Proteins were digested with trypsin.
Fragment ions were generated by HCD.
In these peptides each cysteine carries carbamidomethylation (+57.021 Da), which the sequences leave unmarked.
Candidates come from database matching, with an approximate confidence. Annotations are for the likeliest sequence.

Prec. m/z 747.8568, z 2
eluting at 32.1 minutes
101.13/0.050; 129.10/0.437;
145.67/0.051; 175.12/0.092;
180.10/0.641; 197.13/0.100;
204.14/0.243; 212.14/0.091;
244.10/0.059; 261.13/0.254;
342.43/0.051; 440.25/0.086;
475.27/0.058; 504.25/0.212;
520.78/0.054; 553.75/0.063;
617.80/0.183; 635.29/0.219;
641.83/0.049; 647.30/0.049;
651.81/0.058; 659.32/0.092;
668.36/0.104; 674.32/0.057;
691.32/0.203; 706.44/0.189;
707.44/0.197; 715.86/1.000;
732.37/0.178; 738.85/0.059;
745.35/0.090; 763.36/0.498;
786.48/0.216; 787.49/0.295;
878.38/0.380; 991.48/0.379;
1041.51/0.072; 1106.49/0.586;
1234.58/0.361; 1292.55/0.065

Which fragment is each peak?
204.14 is y2 +GK, 475.27 is y4 +RD, 635.29 is y5 +C, 763.36 is y6 +Q, 878.38 is y7 +D, 991.48 is y8 +L, 1106.49 is y9 +D, 553.75 is y9++, 1234.58 is y10 +K, 617.80 is y10++, 691.32 is y11++ +M(+15.99), 261.13 is b2 +IM(+15.99), 504.25 is b4 +KD, 732.37 is b6 +LD, 129.10 is y1-H2O, 745.35 is y6-H2O, 659.32 is y11-CH4SO++, 197.13 is b2-CH4SO, 440.25 is b4-CH4SO, 668.36 is b6-CH4SO, 715.86 is precursor-CH4SO++, 738.85 is precursor-H2O++

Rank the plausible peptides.
IM(+15.99)KDLDQCRDGK
Confidence: firm

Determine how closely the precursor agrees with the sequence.
The error is +1.6 ppm relative to the theoretical m/z of 747.8556.

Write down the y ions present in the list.
y2, y4, y5, y6, y7, y8, y9, y10 and y11.

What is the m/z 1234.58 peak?
Peak at m/z 1234.58, assigned y10: the last 10 residues (KDLDQCRDGK), charge 1+.